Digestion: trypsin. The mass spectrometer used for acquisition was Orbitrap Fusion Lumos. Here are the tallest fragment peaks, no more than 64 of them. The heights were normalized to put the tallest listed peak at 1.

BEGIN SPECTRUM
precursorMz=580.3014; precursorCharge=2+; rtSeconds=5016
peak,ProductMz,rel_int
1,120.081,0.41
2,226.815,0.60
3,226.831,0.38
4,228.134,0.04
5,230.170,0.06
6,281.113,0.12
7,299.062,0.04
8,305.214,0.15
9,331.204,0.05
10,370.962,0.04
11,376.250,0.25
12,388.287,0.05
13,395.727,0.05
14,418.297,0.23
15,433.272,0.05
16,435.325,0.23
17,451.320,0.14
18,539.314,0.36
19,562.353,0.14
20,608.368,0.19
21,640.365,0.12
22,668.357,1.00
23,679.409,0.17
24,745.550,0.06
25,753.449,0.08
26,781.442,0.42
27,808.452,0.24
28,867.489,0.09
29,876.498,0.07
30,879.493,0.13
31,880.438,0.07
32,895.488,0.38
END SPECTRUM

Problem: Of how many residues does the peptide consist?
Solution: It has 7 residues.

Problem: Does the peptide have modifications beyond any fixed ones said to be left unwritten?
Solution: Yes. What should be reported: a TMTpro tag on the N-terminus and oxidation to kynurenine on W2.

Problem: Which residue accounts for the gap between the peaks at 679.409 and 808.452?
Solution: The separation is 129.043, consistent with glutamate (E) at residue mass 129.043.

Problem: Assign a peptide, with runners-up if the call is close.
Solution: [TMTpro]-IW[Trp->Kynurenin]AEAFD (90%)

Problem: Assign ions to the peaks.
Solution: 120.081 -> F immonium; 808.452 -> b4; 418.297 -> b1; 608.368 -> b2; 679.409 -> b3; 305.214 -> tag ion; 879.493 -> b5; 281.113 -> y2

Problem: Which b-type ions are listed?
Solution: b1, b2, b3, b4 and b5.

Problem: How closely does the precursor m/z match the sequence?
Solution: Referenced to the computed m/z of 580.3014, the error is +0.1 ppm.